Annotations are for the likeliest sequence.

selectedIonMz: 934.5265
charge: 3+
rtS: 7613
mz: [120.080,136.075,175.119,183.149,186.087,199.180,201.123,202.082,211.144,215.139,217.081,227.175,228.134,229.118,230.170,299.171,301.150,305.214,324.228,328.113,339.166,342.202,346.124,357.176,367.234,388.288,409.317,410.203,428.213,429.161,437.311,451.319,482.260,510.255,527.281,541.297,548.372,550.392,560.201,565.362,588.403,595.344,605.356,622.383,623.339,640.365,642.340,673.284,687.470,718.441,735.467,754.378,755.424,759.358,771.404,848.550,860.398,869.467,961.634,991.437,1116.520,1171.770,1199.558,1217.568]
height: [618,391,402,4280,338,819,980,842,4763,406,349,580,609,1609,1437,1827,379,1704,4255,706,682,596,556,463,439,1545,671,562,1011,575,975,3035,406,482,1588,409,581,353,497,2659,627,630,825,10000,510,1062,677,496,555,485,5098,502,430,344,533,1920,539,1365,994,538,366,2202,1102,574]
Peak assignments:
622.383 → y3
735.467 → y4
211.144 → PI internal
183.149 → PI-28 internal
324.228 → PIL internal
451.319 → y1
565.362 → y2
1171.770 → y8
848.550 → y5
299.171 → LNA internal
305.214 → tag ion
229.118 → b2
527.281 → b5
1199.558 → b11-18
640.365 → b6
428.213 → ELNA internal
961.634 → y6
201.123 → a2
437.311 → PILI internal
202.082 → SN internal
605.356 → y3-17
199.180 → IL-28 internal
328.113 → TDE-18 internal
339.166 → ELN-18 internal
228.134 → LN internal
342.202 → b3
227.175 → IL internal
1217.568 → b11
346.124 → TDE internal
771.404 → b7
623.339 → b6-17
754.378 → b7-17
718.441 → y4-17
510.255 → b5-17
357.176 → ELN internal
215.139 → TI internal
301.150 → SNV internal
1116.520 → b10
550.392 → PILIL internal
217.081 → TD internal
186.087 → NA internal
Likeliest peptide: VELNALMTDETISNVPILILGNK[+304.2071] (99%)
Molecular formula: C118[13C]7H214N28[15N]2O39S
Monoisotopic mass: 2800.5581 Da
Cleavages seen: 14 of 22
Source protein: Small COPII coat GTPase SAR1A (Sar1a, P36536)
Taxon: Mus musculus
Neutral mass: 2800.558 Da

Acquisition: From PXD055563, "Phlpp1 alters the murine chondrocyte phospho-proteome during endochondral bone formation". Biological source: Mus musculus. Sample conditions: material: chondrocytes; extract: total protein (unenriched); fraction: 09. The peptides result from digestion with trypsin. The measurements were made on Orbitrap Fusion Lumos.